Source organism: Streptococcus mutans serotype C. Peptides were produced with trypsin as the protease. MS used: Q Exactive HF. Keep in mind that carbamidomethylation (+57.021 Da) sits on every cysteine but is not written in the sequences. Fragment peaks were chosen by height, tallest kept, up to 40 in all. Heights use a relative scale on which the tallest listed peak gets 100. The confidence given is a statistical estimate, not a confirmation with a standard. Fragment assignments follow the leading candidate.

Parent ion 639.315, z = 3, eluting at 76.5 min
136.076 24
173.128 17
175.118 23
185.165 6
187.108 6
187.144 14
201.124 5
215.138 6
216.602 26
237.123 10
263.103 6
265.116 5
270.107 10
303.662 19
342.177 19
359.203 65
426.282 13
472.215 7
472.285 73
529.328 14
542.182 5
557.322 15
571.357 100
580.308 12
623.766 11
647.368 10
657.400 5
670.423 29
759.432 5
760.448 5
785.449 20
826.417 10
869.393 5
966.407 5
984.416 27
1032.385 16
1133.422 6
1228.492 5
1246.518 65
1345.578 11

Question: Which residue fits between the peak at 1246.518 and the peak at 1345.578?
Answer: The interval measures 99.060 and matches valine (V), residue mass 99.068.

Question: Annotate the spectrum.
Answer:
- 175.12: y1 +R
- 359.20: y3 +PS
- 472.29: y4 +I
- 571.36: y5 +V
- 670.42: y6 +V
- 785.45: y7 +D
- 215.14: b2 +LT
- 580.31: b5 +LDH
- 869.39: b8 +SSD
- 984.42: b9 +D
- 1246.52: b11 +FD
- 623.77: b11 2+
- 1345.58: b12 +V
- 342.18: y3-NH3
- 966.41: b9-H2O
- 187.14: a2
- 263.10: int(DF)

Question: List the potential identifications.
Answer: {"LTLDHSSDDFDVVIPSR": 0.99}

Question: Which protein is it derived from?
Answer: Beta sliding clamp (dnaN, A0AAX1K1D9), residues 190 to 206.

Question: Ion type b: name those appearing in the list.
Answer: b2, b5, b8, b9, b11 and b12.

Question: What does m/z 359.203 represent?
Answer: Assignment for m/z 359.203: y3, i.e. the last 3 residues (PSR), charge 1+.

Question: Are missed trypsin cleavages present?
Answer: No missed sites.